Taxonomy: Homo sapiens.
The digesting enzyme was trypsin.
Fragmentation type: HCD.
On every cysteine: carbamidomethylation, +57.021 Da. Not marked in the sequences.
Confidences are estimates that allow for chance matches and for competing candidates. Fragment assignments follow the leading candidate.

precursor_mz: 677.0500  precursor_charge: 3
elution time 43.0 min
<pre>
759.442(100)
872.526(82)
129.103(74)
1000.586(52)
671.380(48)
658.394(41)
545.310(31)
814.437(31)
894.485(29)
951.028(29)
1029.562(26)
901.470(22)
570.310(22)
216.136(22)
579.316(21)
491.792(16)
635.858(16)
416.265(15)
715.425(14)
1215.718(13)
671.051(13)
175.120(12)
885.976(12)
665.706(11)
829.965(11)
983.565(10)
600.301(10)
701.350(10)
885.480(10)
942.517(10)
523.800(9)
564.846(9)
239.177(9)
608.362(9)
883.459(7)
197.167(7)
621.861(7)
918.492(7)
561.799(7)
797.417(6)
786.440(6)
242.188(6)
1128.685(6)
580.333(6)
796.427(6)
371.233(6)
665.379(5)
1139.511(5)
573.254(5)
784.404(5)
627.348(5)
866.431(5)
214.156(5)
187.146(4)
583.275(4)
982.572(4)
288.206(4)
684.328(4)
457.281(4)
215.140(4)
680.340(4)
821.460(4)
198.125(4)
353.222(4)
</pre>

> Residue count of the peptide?
Residues: 17.

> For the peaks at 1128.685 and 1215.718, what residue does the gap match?
Spacing 87.033 -> serine (S), residue mass 87.032.

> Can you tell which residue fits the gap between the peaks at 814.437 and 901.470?
The interval measures 87.033 and matches serine (S), residue mass 87.032.

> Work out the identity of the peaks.
  175.120 y1 +R
  288.206 y2 +L
  416.265 y3 +Q
  545.310 y4 +E
  658.394 y5 +L
  759.442 y6 +T
  872.526 y7 +L
  1000.586 y8 +Q
  1128.685 y9 +K
  564.846 y9^2+
  1215.718 y10 +S
  608.362 y10^2+
  715.425 y12^2+ +TI
  829.965 y14^2+ +ND
  894.485 y15^2+ +E
  951.028 y16^2+ +L
  242.188 b2 +KL
  371.233 b3 +E
  600.301 b5 +ND
  701.350 b6 +T
  814.437 b7 +I
  901.470 b8 +S
  1029.562 b9 +K
  579.316 b10^2+ +Q
  635.858 b11^2+ +L
  982.572 y8-H2O
  983.565 y8-NH3
  491.792 y8-H2O^2+
  885.480 y15-H2O^2+
  885.976 y15-NH3^2+
  942.517 y16-NH3^2+
  353.222 b3-H2O
  583.275 b5-NH3
  684.328 b6-NH3
  796.427 b7-H2O
  797.417 b7-NH3
  883.459 b8-H2O
  570.310 b10-H2O^2+
  627.348 b11-NH3^2+
  786.440 a7
  671.051 prec-H2O^3+
  671.380 prec-NH3^3+
  187.146 internal-TI-CO
  198.125 internal-SK-H2O
  215.140 internal-TI
  216.136 internal-SK
  457.281 internal-ISKQ

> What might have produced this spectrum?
{"KLENDTISKQLTLEQLR": "very strong, 99%"}

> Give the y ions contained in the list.
y1, y2, y3, y4, y5, y6, y7, y8, y9, y10, y12, y14, y15 and y16.

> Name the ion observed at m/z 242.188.
The ion b2 gives the peak at m/z 242.188; it corresponds to the first 2 residues (KL), charge 1+.

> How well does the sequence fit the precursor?
From the calculated m/z, 677.0478, an error of +3.3 ppm follows.

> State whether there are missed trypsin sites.
Cleavage was missed after K1 and K9, for a total of 2.